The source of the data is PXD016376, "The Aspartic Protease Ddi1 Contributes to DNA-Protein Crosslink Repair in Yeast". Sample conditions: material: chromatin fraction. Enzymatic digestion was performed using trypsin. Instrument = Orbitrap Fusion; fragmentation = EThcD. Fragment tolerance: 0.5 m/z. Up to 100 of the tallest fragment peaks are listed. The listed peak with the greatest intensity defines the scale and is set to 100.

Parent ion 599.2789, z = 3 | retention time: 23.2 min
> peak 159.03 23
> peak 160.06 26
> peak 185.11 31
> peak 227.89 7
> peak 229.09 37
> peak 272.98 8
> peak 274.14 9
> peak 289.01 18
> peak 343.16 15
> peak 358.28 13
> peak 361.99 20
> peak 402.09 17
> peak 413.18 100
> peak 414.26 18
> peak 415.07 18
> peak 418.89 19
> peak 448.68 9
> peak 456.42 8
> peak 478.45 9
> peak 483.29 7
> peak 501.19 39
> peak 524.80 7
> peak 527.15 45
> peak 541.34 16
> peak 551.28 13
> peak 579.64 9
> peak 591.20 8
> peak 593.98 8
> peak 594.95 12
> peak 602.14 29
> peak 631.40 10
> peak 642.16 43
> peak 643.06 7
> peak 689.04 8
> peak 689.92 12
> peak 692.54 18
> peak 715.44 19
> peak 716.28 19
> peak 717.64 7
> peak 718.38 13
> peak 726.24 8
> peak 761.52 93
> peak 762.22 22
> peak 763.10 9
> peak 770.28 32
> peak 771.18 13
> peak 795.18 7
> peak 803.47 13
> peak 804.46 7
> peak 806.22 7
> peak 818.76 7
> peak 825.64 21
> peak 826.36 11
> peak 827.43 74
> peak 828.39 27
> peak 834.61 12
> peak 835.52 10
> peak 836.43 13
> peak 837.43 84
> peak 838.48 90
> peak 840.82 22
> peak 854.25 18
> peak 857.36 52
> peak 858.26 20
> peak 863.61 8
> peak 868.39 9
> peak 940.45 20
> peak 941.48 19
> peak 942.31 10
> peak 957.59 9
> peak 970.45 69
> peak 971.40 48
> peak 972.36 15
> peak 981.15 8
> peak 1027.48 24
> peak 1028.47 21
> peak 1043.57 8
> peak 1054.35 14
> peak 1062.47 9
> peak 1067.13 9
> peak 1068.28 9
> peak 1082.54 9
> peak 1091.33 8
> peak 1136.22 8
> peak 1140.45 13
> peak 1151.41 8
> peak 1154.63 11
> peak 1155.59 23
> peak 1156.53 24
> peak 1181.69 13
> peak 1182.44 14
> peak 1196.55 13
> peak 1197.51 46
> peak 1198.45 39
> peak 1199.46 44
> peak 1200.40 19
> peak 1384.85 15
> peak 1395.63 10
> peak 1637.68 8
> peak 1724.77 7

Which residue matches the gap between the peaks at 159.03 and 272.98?
The match is asparagine (N): gap 113.95, residue mass 114.04.

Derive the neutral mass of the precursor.
First m/z − 1.00728, then × 3: 1794.815 Da.

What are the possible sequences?
EEHNDQSLQPTVENR
Estimated confidence: high

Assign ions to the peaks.
c3 = 413.18, z13(2+) = 761.52, z7 = 827.43, c8 = 970.45, c7 = 857.36, c4 = 527.15, c5 = 642.16, z4 = 501.19, c6 = 770.28, z5 = 602.14, z9 = 1027.48, z10 = 1155.59, z1 = 159.03, z8 = 940.45, y6 = 715.44, y2 = 289.01, z3 = 402.09, b9(2+) = 541.34, b12(2+) = 689.92, z14(2+) or y7-NH3 = 826.36, c12 = 1395.63, y9 = 1043.57, z2 = 272.98

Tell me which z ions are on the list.
z1, z2, z3, z4, z5, z7, z8, z9, z10 and z13.

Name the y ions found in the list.
y2, y6 and y9.

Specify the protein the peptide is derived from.
Transcription factor SPN1 (SPN1, Q06505), residues 96 to 110.

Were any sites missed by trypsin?
No site was missed.